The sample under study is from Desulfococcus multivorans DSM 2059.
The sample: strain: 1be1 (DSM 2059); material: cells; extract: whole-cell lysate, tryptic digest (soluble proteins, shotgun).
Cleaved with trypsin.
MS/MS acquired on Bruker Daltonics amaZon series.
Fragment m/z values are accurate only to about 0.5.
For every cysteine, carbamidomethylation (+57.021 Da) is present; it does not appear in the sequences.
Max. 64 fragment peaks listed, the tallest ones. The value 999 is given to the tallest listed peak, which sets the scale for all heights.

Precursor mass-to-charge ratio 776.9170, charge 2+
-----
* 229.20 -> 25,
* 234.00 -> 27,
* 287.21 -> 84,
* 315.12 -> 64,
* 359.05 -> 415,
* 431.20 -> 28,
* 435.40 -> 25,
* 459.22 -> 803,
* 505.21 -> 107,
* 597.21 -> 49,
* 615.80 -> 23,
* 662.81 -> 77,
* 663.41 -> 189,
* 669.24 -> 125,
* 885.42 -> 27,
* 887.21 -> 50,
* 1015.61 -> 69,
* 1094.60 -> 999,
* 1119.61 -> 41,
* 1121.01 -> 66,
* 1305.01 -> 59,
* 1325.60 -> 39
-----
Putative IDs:
* DLMVPLSEYATVSK, 99%
Theoretical neutral mass: 1551.7854 Da
Precursor error: +21.9 ppm
Share of listed intensity explained: 70%
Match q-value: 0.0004
Source protein: CBS domain containing protein (dsmv_0334, S7UXH8)
Position in protein: 8-21
Precursor neutral mass: 1551.819 Da
Labelled peaks: b2 at 229.20, y2 at 234.00, y3-H2O at 315.12, a4 at 431.20, b4 at 459.22, y5 at 505.21, y11++ at 597.21, y12++ at 662.81, b6 at 669.24, b8 at 885.42, y10 at 1094.60, b10 at 1119.61